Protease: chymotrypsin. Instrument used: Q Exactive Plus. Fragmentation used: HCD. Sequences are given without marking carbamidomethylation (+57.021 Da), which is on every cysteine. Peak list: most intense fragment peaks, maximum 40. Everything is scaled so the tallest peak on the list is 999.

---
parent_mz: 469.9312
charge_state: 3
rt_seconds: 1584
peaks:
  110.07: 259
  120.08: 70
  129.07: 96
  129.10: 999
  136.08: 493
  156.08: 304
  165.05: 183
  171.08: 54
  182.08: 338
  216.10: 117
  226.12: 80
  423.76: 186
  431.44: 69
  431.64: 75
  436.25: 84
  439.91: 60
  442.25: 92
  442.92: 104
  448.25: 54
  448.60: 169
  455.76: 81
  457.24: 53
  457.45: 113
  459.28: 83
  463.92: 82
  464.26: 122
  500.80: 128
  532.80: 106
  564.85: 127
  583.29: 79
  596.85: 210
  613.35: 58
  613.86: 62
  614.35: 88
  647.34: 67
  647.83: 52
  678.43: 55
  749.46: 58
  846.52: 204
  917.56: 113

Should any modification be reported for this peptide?
Yes, report oxidation on M4.

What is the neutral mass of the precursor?
1406.772 Da, the result of (m/z minus 1.00728) times 3.

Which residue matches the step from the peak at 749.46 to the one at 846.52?
The gap is 97.06, which matches proline (P), residue mass 97.05.

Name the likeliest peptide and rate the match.
- TNKM[Oxidation]APALRKVY (99%)

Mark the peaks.
ion	m/z
immonium Y	136.08
y1	182.08
b2	216.10
y7++	423.76
y11+++	436.25
precursor-CH4SO+++	448.60
y8++	459.28
precursor-H2O+++	463.92
precursor-NH3+++	464.26
y9-CH4SO++	500.80
y9++	532.80
y10-CH4SO++	564.85
y10++	596.85
b11++	613.86
b11++ isotope	614.35
y5	678.43
y6	749.46
y7	846.52
y8	917.56